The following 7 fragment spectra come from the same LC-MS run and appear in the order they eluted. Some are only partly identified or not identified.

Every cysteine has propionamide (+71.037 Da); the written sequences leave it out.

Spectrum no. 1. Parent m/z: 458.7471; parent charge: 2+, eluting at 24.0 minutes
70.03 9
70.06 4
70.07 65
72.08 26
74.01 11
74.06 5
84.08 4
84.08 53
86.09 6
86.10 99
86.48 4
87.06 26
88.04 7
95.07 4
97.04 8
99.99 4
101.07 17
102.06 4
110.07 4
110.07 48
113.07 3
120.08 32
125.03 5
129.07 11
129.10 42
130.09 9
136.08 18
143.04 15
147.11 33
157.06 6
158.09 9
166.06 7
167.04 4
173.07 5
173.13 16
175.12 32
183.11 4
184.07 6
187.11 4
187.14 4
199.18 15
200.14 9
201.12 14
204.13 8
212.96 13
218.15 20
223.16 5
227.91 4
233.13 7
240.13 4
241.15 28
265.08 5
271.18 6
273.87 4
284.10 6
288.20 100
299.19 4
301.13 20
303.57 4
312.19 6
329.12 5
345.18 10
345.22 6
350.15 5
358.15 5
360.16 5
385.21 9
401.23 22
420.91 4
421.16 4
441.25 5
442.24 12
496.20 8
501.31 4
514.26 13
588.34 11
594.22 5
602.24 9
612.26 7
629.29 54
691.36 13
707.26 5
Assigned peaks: no ion series assigned
Ranked matches: not identified
Observed mass: 915.480 Da

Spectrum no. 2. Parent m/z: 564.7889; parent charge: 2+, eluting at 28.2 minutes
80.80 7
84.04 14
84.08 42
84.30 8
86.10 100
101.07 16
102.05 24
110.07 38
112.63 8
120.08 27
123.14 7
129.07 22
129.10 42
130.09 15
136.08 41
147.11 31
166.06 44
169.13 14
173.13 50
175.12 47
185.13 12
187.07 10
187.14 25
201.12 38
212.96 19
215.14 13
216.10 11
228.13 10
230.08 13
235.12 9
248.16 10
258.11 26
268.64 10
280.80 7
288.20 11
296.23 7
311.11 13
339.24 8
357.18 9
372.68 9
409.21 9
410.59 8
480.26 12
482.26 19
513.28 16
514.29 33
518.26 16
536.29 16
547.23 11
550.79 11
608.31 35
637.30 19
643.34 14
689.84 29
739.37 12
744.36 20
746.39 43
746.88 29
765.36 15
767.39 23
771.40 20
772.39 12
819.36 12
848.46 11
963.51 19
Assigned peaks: no ion series assigned
Ranked matches: not identified
Observed mass: 1127.563 Da

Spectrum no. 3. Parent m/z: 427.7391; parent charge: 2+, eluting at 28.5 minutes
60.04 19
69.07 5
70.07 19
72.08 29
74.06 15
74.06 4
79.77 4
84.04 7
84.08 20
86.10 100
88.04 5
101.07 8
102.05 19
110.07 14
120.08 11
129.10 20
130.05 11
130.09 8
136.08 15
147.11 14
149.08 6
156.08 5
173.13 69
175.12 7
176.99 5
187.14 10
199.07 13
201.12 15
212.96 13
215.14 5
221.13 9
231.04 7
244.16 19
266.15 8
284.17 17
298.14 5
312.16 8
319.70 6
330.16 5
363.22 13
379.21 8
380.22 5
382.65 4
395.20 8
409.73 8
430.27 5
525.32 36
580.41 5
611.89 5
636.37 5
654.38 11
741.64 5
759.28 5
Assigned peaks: 147.11 = y_1, 284.17 = y_2, 525.32 = y_4, 215.14 = b_2, 330.16 = b_3, 129.10 = y_1-H2O, 130.09 = y_1-NH3, 312.16 = b_3-H2O, 74.06 = a_1, 187.14 = a_2, 379.21 = internal QIH, 84.04 = immonium Q-NH3, 84.08 = immonium K-NH3, 86.10 = immonium L/I, 88.04 = immonium D, 101.07 = immonium Q, 110.07 = immonium H
Ranked matches:
#1 TIDQIHK (0.45)
Observed mass: 853.464 Da

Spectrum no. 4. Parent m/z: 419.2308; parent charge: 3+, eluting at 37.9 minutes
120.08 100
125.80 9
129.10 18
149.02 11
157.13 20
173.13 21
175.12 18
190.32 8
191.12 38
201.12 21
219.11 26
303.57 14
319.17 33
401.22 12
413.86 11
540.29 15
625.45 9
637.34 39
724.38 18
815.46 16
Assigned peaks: 540.29 = y_5, 637.34 = y_6, 319.17 = y_6++, 724.38 = y_7, 219.11 = b_2, 129.10 = y_1-H2O, 401.22 = b_4-H2O, 191.12 = a_2, 173.13 = internal LS-CO, 201.12 = internal LS, 120.08 = immonium F
Ranked matches:
#1 FALSLSPGAHQK (0.90)
Matched intensity: 74%; Protein match: Myeloid differentiation primary response protein MyD88 (MYD88, Q599T9); Organism: Bos taurus; Observed mass: 1254.671 Da; Residues whose order the peaks leave open: F1-A2, L3-L5, G8-K12

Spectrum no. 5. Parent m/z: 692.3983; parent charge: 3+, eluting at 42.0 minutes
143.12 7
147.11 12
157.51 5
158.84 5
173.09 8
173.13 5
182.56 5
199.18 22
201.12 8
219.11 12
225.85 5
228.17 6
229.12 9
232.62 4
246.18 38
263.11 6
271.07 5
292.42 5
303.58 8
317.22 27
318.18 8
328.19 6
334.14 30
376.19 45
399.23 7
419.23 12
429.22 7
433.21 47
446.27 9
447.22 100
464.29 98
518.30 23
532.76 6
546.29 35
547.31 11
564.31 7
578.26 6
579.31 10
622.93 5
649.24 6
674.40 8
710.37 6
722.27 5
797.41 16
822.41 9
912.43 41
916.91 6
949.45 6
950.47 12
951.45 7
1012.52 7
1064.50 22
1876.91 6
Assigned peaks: no ion series assigned
Ranked matches: not identified
Observed mass: 2074.173 Da

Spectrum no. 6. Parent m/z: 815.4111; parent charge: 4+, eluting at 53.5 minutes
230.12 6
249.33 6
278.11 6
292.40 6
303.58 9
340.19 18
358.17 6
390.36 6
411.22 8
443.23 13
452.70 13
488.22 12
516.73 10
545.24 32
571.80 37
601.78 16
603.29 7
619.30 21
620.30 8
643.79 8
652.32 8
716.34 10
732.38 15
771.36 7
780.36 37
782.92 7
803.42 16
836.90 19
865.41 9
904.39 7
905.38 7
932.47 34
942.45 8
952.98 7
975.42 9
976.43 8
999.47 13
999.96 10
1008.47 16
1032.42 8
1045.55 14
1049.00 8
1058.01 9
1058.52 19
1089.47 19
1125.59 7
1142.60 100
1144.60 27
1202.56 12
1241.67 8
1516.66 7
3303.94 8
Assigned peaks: no ion series assigned
Ranked matches: not identified
Observed mass: 3257.615 Da

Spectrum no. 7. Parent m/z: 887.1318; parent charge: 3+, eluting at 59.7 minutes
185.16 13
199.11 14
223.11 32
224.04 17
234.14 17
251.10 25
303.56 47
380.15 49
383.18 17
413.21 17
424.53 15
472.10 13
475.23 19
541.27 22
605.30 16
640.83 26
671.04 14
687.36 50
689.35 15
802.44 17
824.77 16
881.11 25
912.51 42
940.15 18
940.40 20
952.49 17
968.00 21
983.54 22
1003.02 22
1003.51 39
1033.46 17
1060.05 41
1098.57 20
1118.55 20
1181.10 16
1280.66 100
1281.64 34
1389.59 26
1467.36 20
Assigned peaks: no ion series assigned
Ranked matches: no confident match
Observed mass: 2658.374 Da

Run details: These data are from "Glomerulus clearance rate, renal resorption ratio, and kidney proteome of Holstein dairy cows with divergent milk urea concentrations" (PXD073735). The sample was sourced from Bos taurus. The sample: strain: German Holstein; material: kidney cortex and medulla; medium: total mixed ration, 15% crude protein. Digest: trypsin. Instrument: Q Exactive HF.